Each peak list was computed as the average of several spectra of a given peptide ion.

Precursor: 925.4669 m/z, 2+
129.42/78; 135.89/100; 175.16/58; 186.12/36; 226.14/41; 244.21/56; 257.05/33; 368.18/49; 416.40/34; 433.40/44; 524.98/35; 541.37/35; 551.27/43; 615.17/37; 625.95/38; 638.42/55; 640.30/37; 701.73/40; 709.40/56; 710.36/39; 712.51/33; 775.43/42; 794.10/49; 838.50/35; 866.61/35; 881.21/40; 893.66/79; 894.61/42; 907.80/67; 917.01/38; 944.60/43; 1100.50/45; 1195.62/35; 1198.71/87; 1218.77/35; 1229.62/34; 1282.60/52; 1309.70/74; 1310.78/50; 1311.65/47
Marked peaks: y2+ = 244.21, y5+ = 541.37, y6+ = 638.42, y7+ = 775.43, y10+ = 1100.50, y11+ = 1229.62, b9+ = 944.60, b12+ = 1309.70, y2-H2O+ = 226.14, b12+ iso1 = 1310.78
Top hit: YTAATLEHGMHPPISPK
Certainty: high, 90%
Runners-up: none close
Mods: none | Elemental formula: C83H128N22O24S | Monoisotopic mass: 1848.9193 Da | Bonds covered: 7 of 16 | Stretches of unproven order: Y1-L6, H8-G9, P13-S15, P16-K17

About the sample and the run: Sample from Zea mays. Fragmentation method: HCD. Fragment tolerance: 0.5 m/z.